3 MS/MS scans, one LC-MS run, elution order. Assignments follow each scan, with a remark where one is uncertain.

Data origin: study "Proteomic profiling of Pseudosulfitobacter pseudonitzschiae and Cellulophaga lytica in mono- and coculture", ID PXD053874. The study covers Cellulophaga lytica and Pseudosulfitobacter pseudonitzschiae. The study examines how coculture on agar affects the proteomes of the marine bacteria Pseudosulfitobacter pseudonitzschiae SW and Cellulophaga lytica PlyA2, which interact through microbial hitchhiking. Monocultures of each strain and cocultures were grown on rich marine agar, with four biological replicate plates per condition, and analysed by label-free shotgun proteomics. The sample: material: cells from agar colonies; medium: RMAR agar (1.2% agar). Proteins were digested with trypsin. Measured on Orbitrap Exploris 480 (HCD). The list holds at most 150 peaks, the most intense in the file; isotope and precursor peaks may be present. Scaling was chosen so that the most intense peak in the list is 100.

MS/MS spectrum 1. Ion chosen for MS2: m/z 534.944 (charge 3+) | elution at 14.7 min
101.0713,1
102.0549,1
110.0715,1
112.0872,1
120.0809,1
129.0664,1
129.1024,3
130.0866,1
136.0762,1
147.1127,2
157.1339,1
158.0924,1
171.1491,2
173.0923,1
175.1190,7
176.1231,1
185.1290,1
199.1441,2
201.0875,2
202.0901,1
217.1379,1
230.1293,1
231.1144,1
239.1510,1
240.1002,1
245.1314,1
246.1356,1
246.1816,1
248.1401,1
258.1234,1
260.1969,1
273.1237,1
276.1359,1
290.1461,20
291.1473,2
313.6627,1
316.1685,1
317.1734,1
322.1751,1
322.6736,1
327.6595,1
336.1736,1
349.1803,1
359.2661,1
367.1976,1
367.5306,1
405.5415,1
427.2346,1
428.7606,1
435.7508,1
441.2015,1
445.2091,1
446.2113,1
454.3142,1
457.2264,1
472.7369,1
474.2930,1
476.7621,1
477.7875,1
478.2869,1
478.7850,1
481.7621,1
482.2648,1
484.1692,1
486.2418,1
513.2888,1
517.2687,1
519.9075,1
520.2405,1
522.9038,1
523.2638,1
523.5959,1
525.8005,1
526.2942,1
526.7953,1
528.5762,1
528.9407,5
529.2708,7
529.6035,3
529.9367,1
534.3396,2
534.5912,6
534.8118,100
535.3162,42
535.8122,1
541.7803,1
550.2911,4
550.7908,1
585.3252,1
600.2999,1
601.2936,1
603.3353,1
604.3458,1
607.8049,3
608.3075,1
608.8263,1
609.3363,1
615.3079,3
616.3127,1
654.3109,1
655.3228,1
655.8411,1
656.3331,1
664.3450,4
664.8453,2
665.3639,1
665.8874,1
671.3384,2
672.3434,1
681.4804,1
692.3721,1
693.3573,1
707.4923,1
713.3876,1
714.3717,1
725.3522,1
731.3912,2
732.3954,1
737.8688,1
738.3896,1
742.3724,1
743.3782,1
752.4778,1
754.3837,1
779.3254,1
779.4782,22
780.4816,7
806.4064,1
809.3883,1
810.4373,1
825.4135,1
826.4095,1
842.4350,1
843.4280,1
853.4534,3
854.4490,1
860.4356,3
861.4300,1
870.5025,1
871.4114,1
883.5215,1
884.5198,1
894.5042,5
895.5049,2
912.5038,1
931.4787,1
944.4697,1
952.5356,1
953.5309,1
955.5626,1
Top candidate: QFIDHNRPGTYVR
Conf.: 98%
Backbone bonds with an ion: 6 of 12; Organism: Cellulophaga lytica
Annotation: y1 = 175.1190; y6 = 692.3721; y8 2+ = 481.7621; y9 2+ = 550.2911; y10 2+ = 607.8049; y10 3+ = 405.5415; y11 2+ = 664.3450; b2 = 276.1359; y1-NH3 = 158.0924; y9-NH3 2+ = 541.7803; b2-H2O = 258.1234; a1 = 101.0713; a2 = 248.1401; parent-H2O 3+ = 528.9407; parent-NH3 3+ = 529.2708; imm. H = 110.0715; imm. R-NH3 = 112.0872; imm. F = 120.0809; imm. Y = 136.0762; y1 13C = 176.1231; y8 2+ 13C = 482.2648; parent-NH3 3+ 13C = 529.6035; parent-NH3 3+ 13C2 = 529.9367; y9 2+ 13C = 550.7908; y10 2+ 13C = 608.3075; y11 2+ 13C = 664.8453
Likely co-fragmented peptide: LKEDNAAEQEDIVK [z=3] - y1 = 147.1127; y2 = 246.1816; y3 = 359.2661; y4 = 474.2930; b5 = 600.2999; y5 = 603.3353; b6 = 671.3384; y6 = 731.3912; b7 = 742.3724; y7 = 860.4356; b8 = 871.4114; y8 = 931.4787

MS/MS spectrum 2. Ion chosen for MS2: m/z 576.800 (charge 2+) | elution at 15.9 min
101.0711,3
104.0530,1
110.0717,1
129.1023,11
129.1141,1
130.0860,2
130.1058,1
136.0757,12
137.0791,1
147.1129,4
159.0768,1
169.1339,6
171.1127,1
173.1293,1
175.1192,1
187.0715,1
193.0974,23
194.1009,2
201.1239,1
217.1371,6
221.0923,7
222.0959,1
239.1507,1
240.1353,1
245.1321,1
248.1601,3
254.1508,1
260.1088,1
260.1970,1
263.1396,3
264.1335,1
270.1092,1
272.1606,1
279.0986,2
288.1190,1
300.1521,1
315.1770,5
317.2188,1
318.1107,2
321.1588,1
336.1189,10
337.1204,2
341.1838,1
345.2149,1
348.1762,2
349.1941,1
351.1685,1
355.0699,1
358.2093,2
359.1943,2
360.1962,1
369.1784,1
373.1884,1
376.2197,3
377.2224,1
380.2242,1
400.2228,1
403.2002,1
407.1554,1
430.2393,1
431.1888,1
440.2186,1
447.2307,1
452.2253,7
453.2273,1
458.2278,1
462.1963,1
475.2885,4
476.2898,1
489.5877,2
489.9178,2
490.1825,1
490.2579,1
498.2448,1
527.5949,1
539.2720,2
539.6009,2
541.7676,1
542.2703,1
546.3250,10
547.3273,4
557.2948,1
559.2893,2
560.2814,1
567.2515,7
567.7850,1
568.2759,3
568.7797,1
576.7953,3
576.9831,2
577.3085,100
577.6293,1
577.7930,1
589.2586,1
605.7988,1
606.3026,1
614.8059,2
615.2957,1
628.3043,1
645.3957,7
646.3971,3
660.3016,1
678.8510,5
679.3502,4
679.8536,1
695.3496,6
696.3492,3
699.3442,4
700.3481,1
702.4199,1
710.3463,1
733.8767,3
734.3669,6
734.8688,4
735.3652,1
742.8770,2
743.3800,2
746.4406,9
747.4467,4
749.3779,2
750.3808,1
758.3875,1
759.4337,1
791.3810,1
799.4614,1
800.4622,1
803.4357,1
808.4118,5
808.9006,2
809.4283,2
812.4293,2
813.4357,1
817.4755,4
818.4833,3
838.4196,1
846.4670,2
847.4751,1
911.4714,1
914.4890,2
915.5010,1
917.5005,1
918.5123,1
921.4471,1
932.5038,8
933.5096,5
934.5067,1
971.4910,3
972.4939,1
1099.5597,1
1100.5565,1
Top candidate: GYELNTNITK
Conf.: 45%
Annotation: y1 = 147.1129; y2 = 248.1601; y4 = 475.2885; y8 = 932.5038; b2 = 221.0923; y1-H2O = 129.1023; y1-NH3 = 130.0860; y8-H2O = 914.4890; b6-H2O = 660.3016; a2 = 193.0974; parent 2+ = 576.7953; internal ELNT = 458.2278; imm. Y = 136.0757; y1-H2O 13C = 130.1058; imm. Y 13C = 137.0791; a2 13C = 194.1009; b2 13C = 222.0959; y4 13C = 476.2898; y8 13C = 933.5096; y8 13C2 = 934.5067

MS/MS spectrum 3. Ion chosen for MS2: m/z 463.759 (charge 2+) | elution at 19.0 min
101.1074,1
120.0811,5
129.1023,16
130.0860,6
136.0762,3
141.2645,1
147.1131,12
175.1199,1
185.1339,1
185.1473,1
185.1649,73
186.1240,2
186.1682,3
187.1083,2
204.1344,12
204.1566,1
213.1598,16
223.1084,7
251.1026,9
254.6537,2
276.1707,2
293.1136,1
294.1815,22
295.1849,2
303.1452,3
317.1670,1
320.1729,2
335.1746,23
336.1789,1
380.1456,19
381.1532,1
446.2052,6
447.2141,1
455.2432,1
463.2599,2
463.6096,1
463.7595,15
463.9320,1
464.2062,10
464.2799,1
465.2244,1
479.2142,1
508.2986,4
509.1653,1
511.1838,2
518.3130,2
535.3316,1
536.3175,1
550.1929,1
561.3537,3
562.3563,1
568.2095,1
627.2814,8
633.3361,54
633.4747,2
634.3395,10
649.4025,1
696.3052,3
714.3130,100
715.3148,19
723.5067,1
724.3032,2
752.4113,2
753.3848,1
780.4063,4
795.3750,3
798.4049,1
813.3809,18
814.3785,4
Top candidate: YRVVDFK
Conf.: 75%
Annotation: y1 = 147.1131; y2 = 294.1815; b2 = 320.1729; b4 = 518.3130; b5 = 633.3361; b6 = 780.4063; y1-H2O = 129.1023; y1-NH3 = 130.0860; y2-H2O = 276.1707; b2-NH3 = 303.1452; a6 = 752.4113; parent-NH3 2+ = 455.2432; parent 2+ = 463.7595; imm. K = 101.1074; imm. F = 120.0811; imm. Y = 136.0762; y2 13C = 295.1849; b5 13C = 634.3395
Likely co-fragmented peptide: LVSYEMGK [z=2] - y2 = 204.1344; b2 = 213.1598; y3 = 335.1746; y5 = 627.2814; y6 = 714.3130; y7 = 813.3809